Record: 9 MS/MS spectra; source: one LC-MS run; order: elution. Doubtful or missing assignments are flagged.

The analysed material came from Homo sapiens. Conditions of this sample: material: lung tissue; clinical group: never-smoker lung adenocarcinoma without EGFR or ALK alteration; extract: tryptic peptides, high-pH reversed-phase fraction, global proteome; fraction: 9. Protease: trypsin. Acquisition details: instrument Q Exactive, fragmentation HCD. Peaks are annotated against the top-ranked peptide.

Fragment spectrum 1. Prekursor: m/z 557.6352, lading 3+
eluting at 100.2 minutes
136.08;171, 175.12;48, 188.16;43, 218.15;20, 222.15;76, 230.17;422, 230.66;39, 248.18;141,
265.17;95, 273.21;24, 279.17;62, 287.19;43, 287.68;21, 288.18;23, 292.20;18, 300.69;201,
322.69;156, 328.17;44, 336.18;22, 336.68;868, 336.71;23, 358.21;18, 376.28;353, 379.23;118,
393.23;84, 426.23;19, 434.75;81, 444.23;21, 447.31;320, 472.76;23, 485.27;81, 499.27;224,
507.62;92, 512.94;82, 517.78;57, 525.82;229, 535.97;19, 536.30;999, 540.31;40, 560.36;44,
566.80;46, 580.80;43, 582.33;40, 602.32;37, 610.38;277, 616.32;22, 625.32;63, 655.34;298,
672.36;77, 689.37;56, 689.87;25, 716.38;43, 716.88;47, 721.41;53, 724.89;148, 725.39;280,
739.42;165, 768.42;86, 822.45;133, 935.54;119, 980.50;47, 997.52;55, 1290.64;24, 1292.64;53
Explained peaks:
Y immonium 136.08
b2++ 222.15
tag ion 230.17
b3++ 279.17
b1 287.19
b4-NH3++ 328.17
b4++ 336.68
y1 376.28
b5++ 393.23
y2 447.31
parent-CH4SO+++ 536.30
b3-NH3 540.31
y3 610.38
b4-NH3 655.34
b4 672.36
y4-H2O 721.41
y4 739.42
b5-NH3 768.42
y5-CH4SO 822.45
y6-CH4SO 935.54
b7-CH4SO 997.52
Candidate: (tmt)-GRNDLM(ox)EYAK(tmt)
How sure: very strong
Intensity explained: 62% | Cleavages seen: 9 of 9 | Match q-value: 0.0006

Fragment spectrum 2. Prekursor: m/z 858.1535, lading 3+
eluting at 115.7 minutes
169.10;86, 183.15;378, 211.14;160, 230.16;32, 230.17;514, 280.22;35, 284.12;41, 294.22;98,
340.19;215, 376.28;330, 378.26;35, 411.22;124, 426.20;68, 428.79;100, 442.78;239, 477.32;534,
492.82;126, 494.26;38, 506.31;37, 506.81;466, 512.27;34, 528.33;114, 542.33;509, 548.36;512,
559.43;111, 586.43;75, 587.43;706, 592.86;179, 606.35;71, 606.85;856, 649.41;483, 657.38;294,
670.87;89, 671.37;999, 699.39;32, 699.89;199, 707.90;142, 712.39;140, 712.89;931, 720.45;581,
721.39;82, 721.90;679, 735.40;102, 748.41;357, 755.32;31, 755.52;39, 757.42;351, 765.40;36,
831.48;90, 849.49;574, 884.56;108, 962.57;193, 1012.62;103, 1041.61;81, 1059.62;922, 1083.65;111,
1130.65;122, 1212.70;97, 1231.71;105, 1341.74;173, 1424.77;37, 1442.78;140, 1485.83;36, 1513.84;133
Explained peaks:
PA internal 169.10
PI-CO internal 183.15
PI internal 211.14
y2-H2O++ 230.16
tag ion 230.17
b1++ 294.22
PIE internal 340.19
y1 376.28
b3++ 378.26
APIE internal 411.22
PAEQ internal 426.20
b4++ 442.78
y2 477.32
b5++ 506.81
PIEAT internal 512.27
b6++ 542.33
y3 548.36
a1 559.43
b1 587.43
b7++ 606.85
y4 649.41
b8++ 671.37
b9-H2O++ 712.89
y5 720.45
b9++ 721.90
b10-H2O++ 748.41
b3 755.52
b10++ 757.42
y6-H2O 831.48
y6 849.49
b4 884.56
y7 962.57
b5 1012.62
y8-H2O 1041.61
y8 1059.62
b6 1083.65
y9 1130.65
b7 1212.70
y10 1231.71
b8 1341.74
b9-H2O 1424.77
b9 1442.78
a10 1485.83
b10 1513.84
Candidate: (tmt)-K(tmt)PAEQAEETAPIEATATK(tmt)
How sure: very strong
Intensity explained: 87% | Cleavages seen: 16 of 17 | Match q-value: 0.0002

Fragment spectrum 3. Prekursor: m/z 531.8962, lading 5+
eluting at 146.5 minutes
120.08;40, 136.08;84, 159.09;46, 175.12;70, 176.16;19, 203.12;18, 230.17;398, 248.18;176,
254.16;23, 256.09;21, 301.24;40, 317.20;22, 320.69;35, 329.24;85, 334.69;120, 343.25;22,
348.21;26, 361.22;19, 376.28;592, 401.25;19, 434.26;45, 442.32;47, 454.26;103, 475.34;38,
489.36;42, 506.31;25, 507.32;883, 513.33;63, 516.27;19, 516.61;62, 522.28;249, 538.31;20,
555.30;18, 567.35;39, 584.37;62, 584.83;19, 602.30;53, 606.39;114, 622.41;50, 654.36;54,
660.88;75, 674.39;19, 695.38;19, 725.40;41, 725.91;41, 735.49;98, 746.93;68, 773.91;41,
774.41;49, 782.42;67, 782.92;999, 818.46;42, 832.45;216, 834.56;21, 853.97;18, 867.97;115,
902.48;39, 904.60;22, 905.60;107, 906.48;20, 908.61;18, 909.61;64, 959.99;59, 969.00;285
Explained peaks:
tag ion 230.17
y2++ 254.16
b1 317.20
b4++ 348.21
y1 376.28
b2 454.26
y2 507.32
b11+++ 522.28
b7-NH3++ 538.31
b12+++ 555.30
b3 567.35
y3 606.39
b9++ 660.88
b10++ 725.40
b10++ 13C 725.91
b11-H2O++ 773.91
b11-NH3++ 774.41
y12++ 782.42
b11++ 782.92
b12++ 832.45
b13++ 867.97
b14-H2O++ 902.48
b15-H2O++ 959.99
b15++ 969.00
Candidate: (tmt)-SHIQQLRVEEDVASDLVMK(tmt)
How sure: very strong
Intensity explained: 70% | Cleavages seen: 14 of 18 | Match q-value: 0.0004

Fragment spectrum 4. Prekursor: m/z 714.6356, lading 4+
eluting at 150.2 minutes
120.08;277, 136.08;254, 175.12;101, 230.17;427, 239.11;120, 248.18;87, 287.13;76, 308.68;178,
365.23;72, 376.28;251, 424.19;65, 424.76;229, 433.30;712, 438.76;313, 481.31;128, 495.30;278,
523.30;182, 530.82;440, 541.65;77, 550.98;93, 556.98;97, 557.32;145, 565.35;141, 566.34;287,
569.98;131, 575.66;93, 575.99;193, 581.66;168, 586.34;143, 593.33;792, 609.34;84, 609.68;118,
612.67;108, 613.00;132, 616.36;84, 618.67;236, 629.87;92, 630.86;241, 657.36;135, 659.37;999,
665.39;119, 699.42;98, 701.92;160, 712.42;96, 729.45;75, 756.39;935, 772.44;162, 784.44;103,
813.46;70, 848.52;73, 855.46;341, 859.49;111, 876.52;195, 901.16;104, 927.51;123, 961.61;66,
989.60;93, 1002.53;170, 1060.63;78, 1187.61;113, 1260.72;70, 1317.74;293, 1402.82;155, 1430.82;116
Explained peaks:
F immonium 120.08
Y immonium 136.08
tag ion 230.17
HT internal 239.11
TGQ internal 287.13
b3++ 308.68
b4++ 365.23
y1 376.28
HTGQ internal 424.19
y2 433.30
b5++ 438.76
b6++ 495.30
b12+++ 523.30
b7++ 530.82
b13+++ 556.98
b13+++ 13C 557.32
b8++ 566.34
b14+++ 575.99
y3 593.33
b3 616.36
b15+++ 618.67
b9++ 630.86
b10++ 659.37
b4-NH3 712.42
b4 729.45
y4 756.39
b12++ 784.44
a5 848.52
y5 855.46
b5-NH3 859.49
b5 876.52
b15++ 927.51
a6 961.61
b6 989.60
y6 1002.53
b7 1060.63
y8 1187.61
b9 1260.72
b10 1317.74
a11 1402.82
b11 1430.82
Candidate: (tmt)-RTELFIAAEGIHTGQFVYC(cam)GK(tmt)
How sure: very strong
Intensity explained: 78% | Cleavages seen: 18 of 20 | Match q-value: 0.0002

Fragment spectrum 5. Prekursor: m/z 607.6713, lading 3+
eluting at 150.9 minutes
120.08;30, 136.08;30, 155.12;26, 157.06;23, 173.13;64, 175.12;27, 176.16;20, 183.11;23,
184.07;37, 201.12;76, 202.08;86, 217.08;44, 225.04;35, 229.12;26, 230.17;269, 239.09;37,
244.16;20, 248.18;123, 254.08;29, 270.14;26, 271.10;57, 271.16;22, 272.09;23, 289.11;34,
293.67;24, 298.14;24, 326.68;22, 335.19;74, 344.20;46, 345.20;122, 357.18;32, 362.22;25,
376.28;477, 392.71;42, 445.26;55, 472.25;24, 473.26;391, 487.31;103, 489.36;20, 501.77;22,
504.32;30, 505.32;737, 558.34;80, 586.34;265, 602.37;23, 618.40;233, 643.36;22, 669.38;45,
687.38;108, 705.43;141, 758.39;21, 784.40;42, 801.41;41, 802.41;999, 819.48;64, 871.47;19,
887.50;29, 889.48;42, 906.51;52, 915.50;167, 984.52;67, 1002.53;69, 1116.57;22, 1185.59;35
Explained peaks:
LS-CO internal 173.13
LS-H2O internal 183.11
SN-H2O internal 184.07
LS internal 201.12
SN internal 202.08
TD internal 217.08
DL internal 229.12
tag ion 230.17
y2-H2O++ 244.16
SNS-H2O internal 271.10
SNS internal 289.11
b1 345.20
y1 376.28
a2 445.26
b2 473.26
y2-H2O 487.31
y2 505.32
a3 558.34
b3 586.34
y3 618.40
b4-H2O 669.38
b4 687.38
y4 705.43
b5-H2O 784.40
b5 802.41
y5 819.48
a6 887.50
y6-NH3 889.48
y6 906.51
b6 915.50
b7-H2O 984.52
b7 1002.53
b8 1116.57
b9-H2O 1185.59
Candidate: (tmt)-DQLTDLSNSLEK(tmt)
How sure: very strong
Intensity explained: 84% | Cleavages seen: 11 of 11 | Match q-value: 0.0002

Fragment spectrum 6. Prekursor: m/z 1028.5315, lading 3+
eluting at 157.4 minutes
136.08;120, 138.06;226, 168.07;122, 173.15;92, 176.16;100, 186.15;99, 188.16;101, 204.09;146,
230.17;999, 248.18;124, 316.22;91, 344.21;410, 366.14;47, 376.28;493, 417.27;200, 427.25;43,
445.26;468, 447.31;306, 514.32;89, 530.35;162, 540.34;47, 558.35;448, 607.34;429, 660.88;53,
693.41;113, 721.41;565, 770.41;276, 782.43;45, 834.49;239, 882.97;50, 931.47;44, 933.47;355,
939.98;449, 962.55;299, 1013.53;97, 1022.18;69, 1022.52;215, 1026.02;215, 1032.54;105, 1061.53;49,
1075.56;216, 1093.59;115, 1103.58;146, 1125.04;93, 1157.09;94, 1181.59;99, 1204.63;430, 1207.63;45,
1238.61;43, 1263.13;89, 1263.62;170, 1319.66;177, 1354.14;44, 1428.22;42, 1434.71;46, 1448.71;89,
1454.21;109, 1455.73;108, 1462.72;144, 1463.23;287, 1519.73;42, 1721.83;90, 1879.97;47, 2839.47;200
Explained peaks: no ion series assigned
Candidate: unidentified

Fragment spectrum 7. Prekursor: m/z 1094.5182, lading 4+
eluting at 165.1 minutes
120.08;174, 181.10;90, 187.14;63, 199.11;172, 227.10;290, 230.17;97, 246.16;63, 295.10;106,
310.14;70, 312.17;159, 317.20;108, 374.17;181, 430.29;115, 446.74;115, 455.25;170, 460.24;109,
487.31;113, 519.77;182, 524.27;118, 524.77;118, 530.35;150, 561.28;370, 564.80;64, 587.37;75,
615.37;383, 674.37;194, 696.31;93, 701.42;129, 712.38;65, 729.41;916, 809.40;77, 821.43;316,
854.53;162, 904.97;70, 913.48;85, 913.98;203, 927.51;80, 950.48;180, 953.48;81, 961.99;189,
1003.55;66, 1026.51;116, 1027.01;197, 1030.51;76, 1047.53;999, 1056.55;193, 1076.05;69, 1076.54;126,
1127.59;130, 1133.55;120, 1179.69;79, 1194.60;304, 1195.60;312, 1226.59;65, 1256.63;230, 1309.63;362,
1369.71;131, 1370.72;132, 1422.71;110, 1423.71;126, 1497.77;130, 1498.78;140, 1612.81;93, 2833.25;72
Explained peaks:
F immonium 120.08
tag ion 230.17
y2 246.16
b1 317.20
FPE internal 374.17
b2 430.29
y4-CH4SO 460.24
b3 487.31
a4 587.37
b4 615.37
a5 701.42
b5-NH3 712.38
b5 729.41
b7 927.51
b8 1056.55
b9 1127.59
b10 1256.63
b21++ 1309.63
b11 1369.71
b11 13C 1370.72
Candidate: (tmt)-SLGQNPTEAELRDMMSEIDRDGNGTVDFPEFLGMM(ox)AR
How sure: weak
Close rivals: (tmt)-SLGQNPTEAELRDMMSEIDRDGNGTVDFPEFLGM(ox)MAR - very weak
The fragments leave the site open.

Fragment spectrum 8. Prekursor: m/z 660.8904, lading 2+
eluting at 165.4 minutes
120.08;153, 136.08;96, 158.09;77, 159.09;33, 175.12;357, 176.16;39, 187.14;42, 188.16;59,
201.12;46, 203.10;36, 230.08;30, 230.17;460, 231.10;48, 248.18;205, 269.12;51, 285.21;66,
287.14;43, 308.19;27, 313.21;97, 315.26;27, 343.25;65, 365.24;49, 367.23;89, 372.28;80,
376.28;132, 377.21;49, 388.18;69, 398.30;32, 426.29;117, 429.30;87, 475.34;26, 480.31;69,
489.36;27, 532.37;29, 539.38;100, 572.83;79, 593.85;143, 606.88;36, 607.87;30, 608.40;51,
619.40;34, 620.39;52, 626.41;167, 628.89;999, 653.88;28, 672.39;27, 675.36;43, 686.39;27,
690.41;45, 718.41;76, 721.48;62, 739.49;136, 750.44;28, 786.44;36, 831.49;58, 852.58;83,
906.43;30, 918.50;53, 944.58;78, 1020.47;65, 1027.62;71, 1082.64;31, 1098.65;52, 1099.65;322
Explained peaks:
y1-NH3 158.09
y1 175.12
tag ion 230.17
y2-NH3 287.14
b1 377.21
y3-NH3 388.18
b2-CH4SO 426.29
b3-CH4SO 539.38
b4-CH4SO 626.41
parent-CH4SO++ 628.89
b4-H2O 672.39
b4 690.41
y6 718.41
b5-CH4SO 739.49
y7 831.49
b6-CH4SO 852.58
y8 944.58
Candidate: (tmt)-M(ox)LISILTER
How sure: strong
Intensity explained: 49% | Cleavages seen: 5 of 8 | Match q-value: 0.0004

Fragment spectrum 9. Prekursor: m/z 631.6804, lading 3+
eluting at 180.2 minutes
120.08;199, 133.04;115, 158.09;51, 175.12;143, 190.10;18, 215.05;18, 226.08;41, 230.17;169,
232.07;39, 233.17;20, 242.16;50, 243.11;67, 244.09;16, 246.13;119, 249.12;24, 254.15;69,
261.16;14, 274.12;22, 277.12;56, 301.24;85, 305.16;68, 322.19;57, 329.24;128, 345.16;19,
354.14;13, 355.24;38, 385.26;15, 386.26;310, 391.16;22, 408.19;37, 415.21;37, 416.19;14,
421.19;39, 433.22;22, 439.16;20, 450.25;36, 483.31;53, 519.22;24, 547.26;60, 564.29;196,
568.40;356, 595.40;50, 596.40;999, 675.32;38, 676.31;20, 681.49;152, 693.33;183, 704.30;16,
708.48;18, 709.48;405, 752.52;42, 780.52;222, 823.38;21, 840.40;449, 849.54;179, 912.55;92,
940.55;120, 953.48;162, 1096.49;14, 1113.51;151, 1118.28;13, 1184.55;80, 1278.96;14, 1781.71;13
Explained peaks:
F immonium 120.08
C(cam) immonium 133.04
y1-NH3 158.09
y1 175.12
EN-H2O internal 226.08
tag ion 230.17
AC(cam) internal 232.07
LF-CO internal 233.17
NQ internal 243.11
EN internal 244.09
C(cam)L-CO internal 246.13
FE-CO internal 249.12
LF internal 261.16
C(cam)L internal 274.12
FE internal 277.12
a1 301.24
y2-NH3 305.16
y2 322.19
b1 329.24
LAC(cam) internal 345.16
b2 386.26
FEN internal 391.16
C(cam)LF internal 421.19
y3-NH3 433.22
y3 450.25
b3 483.31
FENQ internal 519.22
y4-NH3 547.26
y4 564.29
a4 568.40
b4 596.40
y5-H2O 675.32
y5-NH3 676.31
a5 681.49
y5 693.33
b5 709.48
a6 752.52
b6 780.52
y6-NH3 823.38
y6 840.40
a7 912.55
b7 940.55
y7 953.48
y8-NH3 1096.49
y8 1113.51
y9 1184.55
Candidate: (tmt)-VGPLLAC(cam)LFENQFR
How sure: very strong
Intensity explained: 90% | Cleavages seen: 13 of 13 | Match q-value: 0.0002